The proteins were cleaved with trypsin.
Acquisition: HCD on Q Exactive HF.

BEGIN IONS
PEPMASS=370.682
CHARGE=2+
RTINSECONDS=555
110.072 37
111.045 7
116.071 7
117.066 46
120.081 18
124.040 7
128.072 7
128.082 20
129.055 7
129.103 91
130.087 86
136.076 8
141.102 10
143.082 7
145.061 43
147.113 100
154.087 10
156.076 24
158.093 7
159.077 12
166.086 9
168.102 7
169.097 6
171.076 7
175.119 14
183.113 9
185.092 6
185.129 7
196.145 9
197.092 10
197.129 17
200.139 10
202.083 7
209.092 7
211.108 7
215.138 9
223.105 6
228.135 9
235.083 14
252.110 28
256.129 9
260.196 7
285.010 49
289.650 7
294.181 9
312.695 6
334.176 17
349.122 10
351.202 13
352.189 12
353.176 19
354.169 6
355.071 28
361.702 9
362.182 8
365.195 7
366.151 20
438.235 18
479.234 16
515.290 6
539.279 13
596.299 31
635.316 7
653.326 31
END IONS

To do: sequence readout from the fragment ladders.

Since the precursor at m/z 370.682 has charge 2+, its neutral mass is 739.349 Da.

y series, C-terminal end first, starting from the mass of water plus a proton (19.018):
y1 147.113: +128.095 = K
y2 294.181: +147.068 = F
y3 351.202: +57.021 = G
y4 438.235: +87.033 = S
y5 539.279: +101.044 = T
y6 596.299: +57.020 = G
y7 653.326: +57.027 = G
Subtract the last y ion from the whole peptide (MH+): 87.03 = S

b ladder, read from the N-terminal end, beginning with a proton (1.007):
b2 145.061: +144.054 = a gap (could be G + S, in either order)
b3 202.083: +57.022 = G

The match is the peptide SGGTSGFK. Its calculated mass is 739.350 Da.

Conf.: high
Peak annotations:
* 147.113 = y1
* 294.181 = y2
* 351.202 = y3
* 438.235 = y4
* 539.279 = y5
* 596.299 = y6
* 653.326 = y7
* 145.061 = b2
* 202.083 = b3
* 129.103 = y1-18
* 130.087 = y1-17
* 334.176 = y3-17
* 211.108 = y4-17(2+)
* 289.650 = y6-18(2+)
* 635.316 = y7-18
* 117.066 = a2
* 159.077 = internal GT
* 120.081 = F immonium